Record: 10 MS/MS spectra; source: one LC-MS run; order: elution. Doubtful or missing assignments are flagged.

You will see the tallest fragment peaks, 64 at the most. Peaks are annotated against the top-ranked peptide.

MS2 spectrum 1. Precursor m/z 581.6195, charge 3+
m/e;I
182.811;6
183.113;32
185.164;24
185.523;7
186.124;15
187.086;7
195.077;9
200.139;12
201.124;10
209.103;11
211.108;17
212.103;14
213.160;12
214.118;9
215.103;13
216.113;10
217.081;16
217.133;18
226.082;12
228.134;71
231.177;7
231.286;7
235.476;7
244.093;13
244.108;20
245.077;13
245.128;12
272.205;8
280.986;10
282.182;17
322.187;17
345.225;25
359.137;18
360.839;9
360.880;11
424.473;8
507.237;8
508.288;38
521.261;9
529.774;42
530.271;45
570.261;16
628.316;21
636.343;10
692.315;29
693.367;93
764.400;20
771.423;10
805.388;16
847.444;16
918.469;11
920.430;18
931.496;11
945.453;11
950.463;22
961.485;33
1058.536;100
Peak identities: [(345.225, "y3"), (508.288, "y4"), (636.343, "y5"), (693.367, "y6"), (764.400, "y7"), (847.444, "y8"), (961.485, "y9"), (1058.536, "y10"), (529.774, "y10^2"), (228.134, "b2"), (521.261, "y10-17^2"), (211.108, "b2-17"), (200.139, "a2"), (186.124, "internal NV-28"), (212.103, "internal NP"), (214.118, "internal NV"), (215.103, "internal VD"), (217.081, "internal DE-28"), (226.082, "internal EN-18"), (244.093, "internal EN"), (245.077, "internal DE"), (530.271, "y10^2 13C")]
Rank 1: LNVDENPNT[Dehydrated]AGQYGIR
Match confidence: probable, 90%
Intensity explained: 57%

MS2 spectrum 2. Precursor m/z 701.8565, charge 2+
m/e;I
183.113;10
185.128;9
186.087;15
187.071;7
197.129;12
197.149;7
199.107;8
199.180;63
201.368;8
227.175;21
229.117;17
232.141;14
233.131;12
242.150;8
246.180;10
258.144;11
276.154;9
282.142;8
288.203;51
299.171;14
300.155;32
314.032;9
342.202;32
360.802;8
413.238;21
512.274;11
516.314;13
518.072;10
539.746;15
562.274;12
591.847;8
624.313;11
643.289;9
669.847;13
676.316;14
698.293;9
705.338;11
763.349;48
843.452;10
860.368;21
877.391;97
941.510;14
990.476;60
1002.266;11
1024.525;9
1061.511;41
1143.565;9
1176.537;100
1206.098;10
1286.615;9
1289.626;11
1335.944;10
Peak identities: [(232.141, "y2"), (562.274, "y4"), (676.316, "y5"), (763.349, "y6"), (877.391, "y7"), (990.476, "y8"), (1061.511, "y9"), (1176.537, "y10"), (1289.626, "y11"), (227.175, "b2"), (342.202, "b3"), (413.238, "b4"), (860.368, "y7-17"), (199.180, "a2"), (185.128, "internal AL"), (187.071, "internal DA"), (229.117, "internal LD"), (299.171, "internal ALN"), (300.155, "internal LDA")]
Rank 1: LLDALNSNQW[Oxidation]GR
Match confidence: favoured, 75%

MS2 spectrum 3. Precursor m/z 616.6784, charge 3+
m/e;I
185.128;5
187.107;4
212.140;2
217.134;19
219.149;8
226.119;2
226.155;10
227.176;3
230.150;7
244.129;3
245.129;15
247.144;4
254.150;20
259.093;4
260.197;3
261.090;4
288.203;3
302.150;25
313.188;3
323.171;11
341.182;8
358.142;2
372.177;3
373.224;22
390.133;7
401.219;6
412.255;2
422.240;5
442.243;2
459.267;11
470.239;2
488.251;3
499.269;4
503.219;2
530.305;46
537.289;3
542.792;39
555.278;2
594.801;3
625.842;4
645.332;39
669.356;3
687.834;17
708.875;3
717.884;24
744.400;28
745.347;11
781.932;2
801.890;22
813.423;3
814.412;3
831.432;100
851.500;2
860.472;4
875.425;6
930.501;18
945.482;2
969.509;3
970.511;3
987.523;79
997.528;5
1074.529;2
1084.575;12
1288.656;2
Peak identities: [(260.197, "y2"), (860.472, "y7"), (997.528, "y8"), (499.269, "y8^2"), (625.842, "y11^2"), (669.356, "y12^2"), (717.884, "y13^2"), (781.932, "y14^2"), (185.128, "b2"), (851.500, "b9"), (744.400, "b14^2"), (708.875, "y13-18^2")]
Rank 1: LATKPSGPVHEQLETLK
Match confidence: probable, 90%
Intensity explained: 12%

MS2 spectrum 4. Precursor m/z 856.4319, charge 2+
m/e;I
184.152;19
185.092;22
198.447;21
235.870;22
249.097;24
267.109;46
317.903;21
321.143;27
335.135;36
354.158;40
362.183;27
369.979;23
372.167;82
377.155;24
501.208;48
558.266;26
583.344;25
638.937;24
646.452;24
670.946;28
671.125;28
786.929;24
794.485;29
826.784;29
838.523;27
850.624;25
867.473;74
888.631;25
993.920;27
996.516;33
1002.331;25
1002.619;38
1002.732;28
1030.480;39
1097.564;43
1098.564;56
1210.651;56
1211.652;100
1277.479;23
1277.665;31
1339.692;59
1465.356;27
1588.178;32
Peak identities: [(558.266, "y4"), (867.473, "y7"), (996.516, "y8"), (1097.564, "y9"), (1210.651, "y10"), (1339.692, "y11"), (372.167, "b3"), (501.208, "b4"), (354.158, "b3-18"), (1098.564, "y9 13C"), (1211.652, "y10 13C")]
Rank 1: AYHELTEPLVGYYR picked at isotope +1
Match confidence: probable, 90%
Intensity explained: 41%

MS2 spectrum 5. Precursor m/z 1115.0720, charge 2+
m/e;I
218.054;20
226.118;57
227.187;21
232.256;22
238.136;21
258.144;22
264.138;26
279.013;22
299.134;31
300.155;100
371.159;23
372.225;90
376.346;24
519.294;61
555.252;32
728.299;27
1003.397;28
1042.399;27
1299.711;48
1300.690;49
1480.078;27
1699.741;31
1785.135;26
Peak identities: [(372.225, "y3"), (519.294, "y4"), (1299.711, "y11"), (300.155, "b3"), (258.144, "y2-17"), (299.134, "internal PNS"), (555.252, "internal PNSQQ")]
Rank 1: AIDIMNEAAPNSQQLLFPQK picked at isotope +1
Match confidence: uncertain, 55%

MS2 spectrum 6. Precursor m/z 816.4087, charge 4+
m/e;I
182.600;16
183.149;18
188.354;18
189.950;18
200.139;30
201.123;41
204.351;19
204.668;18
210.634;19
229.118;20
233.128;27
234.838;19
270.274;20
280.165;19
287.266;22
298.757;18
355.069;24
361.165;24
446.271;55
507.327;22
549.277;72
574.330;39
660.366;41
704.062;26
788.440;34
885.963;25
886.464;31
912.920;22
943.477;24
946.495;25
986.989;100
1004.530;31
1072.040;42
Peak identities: [(446.271, "y4"), (574.330, "y5"), (885.963, "y16^2"), (943.477, "y17^2"), (986.989, "y18^2"), (1072.040, "y20^2"), (886.464, "y16^2 13C")]
Rank 1: VVQQVDSAEYGISDIDRYFSSSGALQLSAR picked at isotope +1
Match confidence: uncertain, 60%

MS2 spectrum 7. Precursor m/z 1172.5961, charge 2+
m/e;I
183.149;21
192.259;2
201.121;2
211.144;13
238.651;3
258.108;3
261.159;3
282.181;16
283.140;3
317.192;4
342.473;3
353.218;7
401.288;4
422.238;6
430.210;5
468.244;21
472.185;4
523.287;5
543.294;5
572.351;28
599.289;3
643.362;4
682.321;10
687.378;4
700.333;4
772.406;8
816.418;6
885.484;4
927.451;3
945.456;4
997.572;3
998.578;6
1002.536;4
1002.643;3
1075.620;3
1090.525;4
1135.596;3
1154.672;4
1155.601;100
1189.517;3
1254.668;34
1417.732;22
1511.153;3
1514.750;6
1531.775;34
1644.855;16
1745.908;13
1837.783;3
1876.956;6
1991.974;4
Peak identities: [(317.192, "y3"), (572.351, "y6"), (687.378, "y7"), (816.418, "y8"), (945.456, "y9"), (1155.601, "y11"), (1254.668, "y12"), (1417.732, "y13"), (1531.775, "y14"), (1644.855, "y15"), (1745.908, "y16"), (1876.956, "y17"), (1991.974, "y18"), (211.144, "b2"), (282.181, "b3"), (353.218, "b4"), (468.244, "b5"), (599.289, "b6"), (700.333, "b7"), (927.451, "b9"), (1090.525, "b10"), (1514.750, "y14-17"), (682.321, "b7-18"), (183.149, "a2"), (258.108, "internal AAD")]
Rank 1: PIAADMTLNYVPLEEDLAAAAR
Match confidence: secure, 99%
Intensity explained: 80%

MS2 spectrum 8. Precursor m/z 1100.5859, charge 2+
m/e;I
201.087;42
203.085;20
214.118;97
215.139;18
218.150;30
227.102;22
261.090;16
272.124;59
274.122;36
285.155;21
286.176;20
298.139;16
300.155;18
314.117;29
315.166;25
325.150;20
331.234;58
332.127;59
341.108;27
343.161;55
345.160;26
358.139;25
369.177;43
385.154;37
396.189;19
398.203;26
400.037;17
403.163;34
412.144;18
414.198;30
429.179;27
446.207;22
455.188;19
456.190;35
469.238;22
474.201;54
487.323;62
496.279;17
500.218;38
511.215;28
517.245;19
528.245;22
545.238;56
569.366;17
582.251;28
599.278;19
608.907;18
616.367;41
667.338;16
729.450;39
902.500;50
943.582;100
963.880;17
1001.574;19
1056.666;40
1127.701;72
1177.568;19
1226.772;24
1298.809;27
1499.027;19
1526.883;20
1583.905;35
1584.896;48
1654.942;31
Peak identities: [(218.150, "y2"), (331.234, "y3"), (487.323, "y5"), (616.367, "y6"), (729.450, "y7"), (943.582, "y9"), (1056.666, "y10"), (1127.701, "y11"), (1226.772, "y12"), (1526.883, "y15"), (1583.905, "y16"), (1654.942, "y17"), (214.118, "b3"), (343.161, "b4"), (474.201, "b5"), (545.238, "b6"), (325.150, "b4-18"), (456.190, "b5-18"), (315.166, "a4"), (446.207, "a5"), (517.245, "a6"), (201.087, "internal AE"), (203.085, "internal MA"), (215.139, "internal IT"), (261.090, "internal EM"), (272.124, "internal AAE"), (274.122, "internal MAA"), (286.176, "internal AIT"), (300.155, "internal LEG"), (314.117, "internal AEM-18"), (332.127, "internal AEM"), (403.163, "internal AAEM"), (1584.896, "y16 13C")]
Rank 1: AAAEMAAGNDAVAITLLEGVLAK picked at isotope +1
Match confidence: secure, 99%
Intensity explained: 64%

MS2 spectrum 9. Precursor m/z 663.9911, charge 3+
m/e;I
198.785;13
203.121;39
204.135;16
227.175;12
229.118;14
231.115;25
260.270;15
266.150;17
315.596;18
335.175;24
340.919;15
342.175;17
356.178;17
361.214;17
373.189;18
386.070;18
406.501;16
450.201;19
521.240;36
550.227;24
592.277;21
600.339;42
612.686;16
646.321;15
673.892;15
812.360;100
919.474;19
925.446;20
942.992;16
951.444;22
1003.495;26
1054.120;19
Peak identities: [(204.135, "y2"), (335.175, "y3"), (450.201, "y4"), (521.240, "y5"), (592.277, "y6"), (812.360, "y8"), (925.446, "y9"), (231.115, "b2"), (951.444, "b8"), (203.121, "a2"), (227.175, "internal LI"), (373.189, "internal PFQ")]
Rank 1: MVFSNPFQLIGYAADMGK picked at isotope +1
Match confidence: secure, 98%
Intensity explained: 49%

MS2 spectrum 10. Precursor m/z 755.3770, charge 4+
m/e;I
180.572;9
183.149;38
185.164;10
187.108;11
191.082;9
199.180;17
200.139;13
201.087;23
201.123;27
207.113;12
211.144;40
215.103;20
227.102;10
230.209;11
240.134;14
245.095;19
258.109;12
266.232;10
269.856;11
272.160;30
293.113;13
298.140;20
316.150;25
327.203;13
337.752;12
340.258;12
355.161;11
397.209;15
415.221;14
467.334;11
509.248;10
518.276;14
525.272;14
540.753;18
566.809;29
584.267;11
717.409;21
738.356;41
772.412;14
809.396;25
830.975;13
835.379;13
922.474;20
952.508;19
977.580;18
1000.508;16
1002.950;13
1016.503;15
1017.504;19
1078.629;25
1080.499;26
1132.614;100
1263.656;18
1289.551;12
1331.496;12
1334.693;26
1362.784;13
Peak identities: [(518.276, "y4"), (738.356, "y6"), (809.396, "y7"), (922.474, "y8"), (1132.614, "y10"), (566.809, "y10^2"), (1263.656, "y11"), (1334.693, "y12"), (215.103, "b2"), (316.150, "b3"), (415.221, "b4"), (835.379, "b7"), (298.140, "b3-18"), (397.209, "b4-18"), (187.108, "a2"), (272.160, "internal ATV")]
Rank 1: VDTVYEQMVFAEATVAMPLIAGYAYHK picked at isotope +1
Match confidence: probable, 90%
Intensity explained: 39%

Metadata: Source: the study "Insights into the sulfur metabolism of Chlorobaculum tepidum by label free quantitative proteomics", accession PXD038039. organism=Chlorobaculum tepidum TLS. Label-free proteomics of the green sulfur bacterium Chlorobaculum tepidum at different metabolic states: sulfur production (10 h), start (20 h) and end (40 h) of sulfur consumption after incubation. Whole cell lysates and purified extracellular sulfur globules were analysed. Experimental condition: material: whole cell lysate; time: 40 hours post incubation. The protease used was trypsin. Frag. method: HCD.